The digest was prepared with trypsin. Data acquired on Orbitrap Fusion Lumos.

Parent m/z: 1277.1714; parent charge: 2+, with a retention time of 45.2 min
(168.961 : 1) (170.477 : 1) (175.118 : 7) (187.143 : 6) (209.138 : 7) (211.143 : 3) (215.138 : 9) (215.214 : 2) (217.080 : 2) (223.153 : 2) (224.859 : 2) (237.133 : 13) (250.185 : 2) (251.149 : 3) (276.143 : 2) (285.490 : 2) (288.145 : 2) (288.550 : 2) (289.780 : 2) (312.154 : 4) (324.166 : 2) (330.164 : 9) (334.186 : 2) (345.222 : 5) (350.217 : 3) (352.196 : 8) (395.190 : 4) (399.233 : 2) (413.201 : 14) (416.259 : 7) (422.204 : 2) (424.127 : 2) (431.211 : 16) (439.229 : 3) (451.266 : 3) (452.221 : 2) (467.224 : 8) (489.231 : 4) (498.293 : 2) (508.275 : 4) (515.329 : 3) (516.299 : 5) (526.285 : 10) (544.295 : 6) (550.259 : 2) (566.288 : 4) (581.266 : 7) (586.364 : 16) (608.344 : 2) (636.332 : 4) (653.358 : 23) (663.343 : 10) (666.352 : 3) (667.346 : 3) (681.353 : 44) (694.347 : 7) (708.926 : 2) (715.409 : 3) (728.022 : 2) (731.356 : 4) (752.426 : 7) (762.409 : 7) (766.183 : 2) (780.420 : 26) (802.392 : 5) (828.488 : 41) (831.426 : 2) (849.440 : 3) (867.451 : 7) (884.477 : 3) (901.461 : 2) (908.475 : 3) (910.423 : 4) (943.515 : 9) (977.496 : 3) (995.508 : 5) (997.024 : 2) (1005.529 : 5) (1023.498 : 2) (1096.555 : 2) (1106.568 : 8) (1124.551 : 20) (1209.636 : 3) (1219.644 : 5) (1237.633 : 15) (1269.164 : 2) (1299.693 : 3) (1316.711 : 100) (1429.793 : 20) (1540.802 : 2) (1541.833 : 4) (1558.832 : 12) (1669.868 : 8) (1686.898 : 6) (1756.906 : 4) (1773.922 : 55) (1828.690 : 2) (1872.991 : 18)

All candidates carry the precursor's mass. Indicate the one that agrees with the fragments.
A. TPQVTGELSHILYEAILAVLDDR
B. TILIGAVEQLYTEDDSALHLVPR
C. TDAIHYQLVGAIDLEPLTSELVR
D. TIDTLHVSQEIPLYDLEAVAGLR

TIDTLHVSQEIPLYDLEAVAGLR, option D. Count the b and y ions that match: 2 for A, 3 for B, 2 for C and 26 for D.

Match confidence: 99%
Fragment annotation:
  1316.71 y12
  1773.92 y16
  681.35 b6
  828.49 y8
  780.42 b7
  653.36 a6
  1429.79 y13
  1124.55 b10
  1872.99 y17
  431.21 b4
  586.36 y6
  1237.63 b11
  413.20 b4-H2O
  237.13 HV internal
  1558.83 y14
  526.29 b5-H2O
  663.34 b6-H2O
  330.16 b3
  215.14 b2
  943.52 y9
  1106.57 y10
  352.20 TLH internal
  467.22 DTLH internal
  1669.87 y15-NH3
  175.12 y1
  209.14 HV-CO internal
  752.43 a7
  762.41 b7-H2O
  867.45 b8
  416.26 y4
  544.30 b5
  1686.90 y15
  187.14 a2
  516.30 a5
  995.51 b9
  345.22 y3
  1005.53 y18++
  489.23 PLYD internal
  312.15 b3-H2O
  731.36 PLYDLE internal
  1756.91 y16-NH3
  849.44 b8-H2O
  251.15 LH internal
  211.14 IP internal
  715.41 y7
  977.50 b9-H2O
  451.27 TLHV internal
  1299.69 y12-NH3
  1209.64 a11
  515.33 y5
  350.22 LHV internal
  1096.56 b20-NH3++
  334.19 TLH-H2O internal
  217.08 DT internal
  223.15 LH-CO internal
  997.02 y18-NH3++
  324.17 HVS internal
  399.23 y4-NH3
  452.22 HVSQ internal